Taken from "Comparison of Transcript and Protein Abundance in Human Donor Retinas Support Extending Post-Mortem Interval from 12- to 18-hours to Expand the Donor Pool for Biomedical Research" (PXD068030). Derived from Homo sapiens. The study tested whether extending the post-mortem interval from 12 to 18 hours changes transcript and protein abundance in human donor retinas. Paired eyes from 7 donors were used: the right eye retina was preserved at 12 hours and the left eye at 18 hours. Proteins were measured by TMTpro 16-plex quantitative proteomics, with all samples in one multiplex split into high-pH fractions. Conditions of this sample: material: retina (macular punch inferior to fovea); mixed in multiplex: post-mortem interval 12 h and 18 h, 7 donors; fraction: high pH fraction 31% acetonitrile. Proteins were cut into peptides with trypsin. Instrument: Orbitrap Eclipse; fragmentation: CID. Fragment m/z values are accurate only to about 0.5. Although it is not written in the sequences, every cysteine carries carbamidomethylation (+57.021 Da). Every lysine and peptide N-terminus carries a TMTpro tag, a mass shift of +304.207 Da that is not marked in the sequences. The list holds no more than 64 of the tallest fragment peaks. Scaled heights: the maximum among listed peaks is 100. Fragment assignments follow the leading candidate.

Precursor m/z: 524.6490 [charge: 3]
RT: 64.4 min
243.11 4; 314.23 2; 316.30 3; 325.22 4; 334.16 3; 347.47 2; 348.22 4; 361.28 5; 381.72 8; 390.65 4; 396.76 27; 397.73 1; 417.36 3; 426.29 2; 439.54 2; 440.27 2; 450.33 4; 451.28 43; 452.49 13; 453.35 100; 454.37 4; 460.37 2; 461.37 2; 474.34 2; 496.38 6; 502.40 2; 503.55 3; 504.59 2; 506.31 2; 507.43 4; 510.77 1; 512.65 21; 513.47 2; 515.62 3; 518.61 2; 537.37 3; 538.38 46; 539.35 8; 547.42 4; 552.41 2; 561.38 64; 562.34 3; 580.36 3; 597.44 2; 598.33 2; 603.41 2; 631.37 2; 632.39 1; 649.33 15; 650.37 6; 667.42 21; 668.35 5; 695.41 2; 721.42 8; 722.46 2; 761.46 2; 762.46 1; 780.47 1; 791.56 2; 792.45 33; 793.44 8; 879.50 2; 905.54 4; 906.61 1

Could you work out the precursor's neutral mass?
The expression (m/z − 1.00728) × 3 evaluates to 1570.925 Da.

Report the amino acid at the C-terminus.
It is lysine (K).

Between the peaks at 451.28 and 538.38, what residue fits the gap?
The distance between the peaks is 87.10, which fits the residue mass of serine (S), 87.03.

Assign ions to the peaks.
b4^2: 361.28
b5^2: 396.76
y1: 451.28
b6^2: 453.35
b2: 537.37
y2: 538.38
y2+i: 539.35
b8^2: 561.38
y3-18: 649.33
y3: 667.42
y3+i: 668.35
b4: 721.42
b4+i: 722.46
y4: 780.47
b5: 792.45
b5+i: 793.44
b6: 905.54
b6+i: 906.61

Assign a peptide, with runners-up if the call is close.
MTIAALESK
Confidence: 99%
Alternative assignments: none

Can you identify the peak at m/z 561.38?
m/z: 561.38 | Ion: b8^2 | Description: the first 8 residues (MTIAALES), charge 2+

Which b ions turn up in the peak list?
b2, b4, b5, b6 and b8.

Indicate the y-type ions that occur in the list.
y1, y2, y3 and y4.